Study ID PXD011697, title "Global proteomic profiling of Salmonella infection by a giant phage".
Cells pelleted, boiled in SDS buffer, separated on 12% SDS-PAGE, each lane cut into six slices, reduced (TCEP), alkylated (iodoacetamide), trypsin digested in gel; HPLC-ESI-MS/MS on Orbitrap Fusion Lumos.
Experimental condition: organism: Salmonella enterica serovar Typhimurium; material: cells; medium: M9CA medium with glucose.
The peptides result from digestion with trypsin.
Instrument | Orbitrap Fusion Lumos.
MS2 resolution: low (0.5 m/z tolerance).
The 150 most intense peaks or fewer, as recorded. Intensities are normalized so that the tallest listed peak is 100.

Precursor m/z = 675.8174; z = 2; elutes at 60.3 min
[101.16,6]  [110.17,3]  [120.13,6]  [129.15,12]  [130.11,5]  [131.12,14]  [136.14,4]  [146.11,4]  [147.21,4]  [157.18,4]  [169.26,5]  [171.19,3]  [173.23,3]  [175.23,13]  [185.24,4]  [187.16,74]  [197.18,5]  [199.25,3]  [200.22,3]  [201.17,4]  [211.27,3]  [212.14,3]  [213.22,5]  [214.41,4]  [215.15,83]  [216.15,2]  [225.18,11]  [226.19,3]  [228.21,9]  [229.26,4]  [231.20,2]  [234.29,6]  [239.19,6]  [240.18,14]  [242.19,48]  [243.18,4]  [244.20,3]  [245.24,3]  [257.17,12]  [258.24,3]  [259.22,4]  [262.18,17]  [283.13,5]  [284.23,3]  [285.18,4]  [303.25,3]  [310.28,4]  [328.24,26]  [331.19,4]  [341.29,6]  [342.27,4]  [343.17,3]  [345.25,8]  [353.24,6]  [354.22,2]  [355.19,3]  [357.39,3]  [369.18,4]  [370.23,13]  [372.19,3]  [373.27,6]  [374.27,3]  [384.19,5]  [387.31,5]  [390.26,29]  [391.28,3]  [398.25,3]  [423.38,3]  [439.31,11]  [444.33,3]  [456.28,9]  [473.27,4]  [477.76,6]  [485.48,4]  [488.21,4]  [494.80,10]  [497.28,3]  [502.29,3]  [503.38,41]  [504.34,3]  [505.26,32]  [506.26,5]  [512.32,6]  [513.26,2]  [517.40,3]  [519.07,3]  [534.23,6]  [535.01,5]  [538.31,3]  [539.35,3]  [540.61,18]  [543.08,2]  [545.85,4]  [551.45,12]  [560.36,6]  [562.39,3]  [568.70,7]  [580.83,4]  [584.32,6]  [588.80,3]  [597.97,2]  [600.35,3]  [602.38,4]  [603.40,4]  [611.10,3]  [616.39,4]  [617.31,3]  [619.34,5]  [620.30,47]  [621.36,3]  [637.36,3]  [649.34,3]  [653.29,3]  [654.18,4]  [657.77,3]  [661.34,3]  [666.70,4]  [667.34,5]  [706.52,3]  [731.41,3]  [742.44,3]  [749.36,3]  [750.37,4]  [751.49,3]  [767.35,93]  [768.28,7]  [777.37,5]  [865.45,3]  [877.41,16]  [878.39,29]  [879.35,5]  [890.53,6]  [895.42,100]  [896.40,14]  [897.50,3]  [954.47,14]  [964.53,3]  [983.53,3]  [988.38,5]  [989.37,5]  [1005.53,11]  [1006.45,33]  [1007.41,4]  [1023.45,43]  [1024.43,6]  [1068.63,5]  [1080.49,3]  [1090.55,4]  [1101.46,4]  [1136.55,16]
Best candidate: DVLQQFDDQSR
Chance of being right: 99%
Lower-ranked matches: none
PTMs: none | Formula: C56H87N17O22 | Monoisotopic mass: 1349.6212 Da | Mass error: -0.7 ppm | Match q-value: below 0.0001 | Measured neutral mass: 1349.620 Da | Residues the ladder does not order: D1-V2
Peak annotations: 120.13: imm. F, 157.18: y1-H2O, 175.23: y1, 187.16: a2, 197.18: b2-H2O, 215.15: b2, 262.18: y2, 310.28: b3-H2O, 328.24: b3, 372.19: y3-H2O, 390.26: y3, 391.28: y3 13C, 439.31: b4-NH3 or y7-H2O^2, 456.28: b4, 488.21: y4-NH3, 503.38: y8-H2O^2, 505.26: y4, 506.26: y4 13C, 584.32: b5, 620.30: y5, 621.36: y5 13C, 731.41: b6, 749.36: y6-H2O, 750.37: y6-NH3, 767.35: y6, 768.28: y6 13C, 877.41: y7-H2O, 878.39: y7-NH3, 879.35: y7-NH3 13C, 895.42: y7, 896.40: y7 13C, 1005.53: y8-H2O, 1006.45: y8-NH3, 1007.41: y8-NH3 13C, 1023.45: y8, 1024.43: y8 13C, 1136.55: y9